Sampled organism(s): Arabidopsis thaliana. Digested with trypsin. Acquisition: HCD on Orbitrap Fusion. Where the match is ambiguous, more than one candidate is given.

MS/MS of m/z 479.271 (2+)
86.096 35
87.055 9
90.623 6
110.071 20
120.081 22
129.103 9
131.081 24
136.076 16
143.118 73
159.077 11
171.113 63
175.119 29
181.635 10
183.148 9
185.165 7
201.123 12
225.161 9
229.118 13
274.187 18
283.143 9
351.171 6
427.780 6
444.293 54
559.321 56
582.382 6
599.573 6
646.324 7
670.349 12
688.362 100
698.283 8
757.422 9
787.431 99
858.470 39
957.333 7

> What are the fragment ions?
175.119 = y1 | 274.187 = y2 | 444.293 = y4 | 559.321 = y5 | 688.362 = y6 | 787.431 = y7 | 858.470 = y8 | 171.113 = b2 | 670.349 = y6-H2O | 143.118 = a2 | 201.123 = int VE-CO | 229.118 = int VE | 86.096 = immonium L/I

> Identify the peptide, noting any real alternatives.
VAVEDGLVR, probability 99%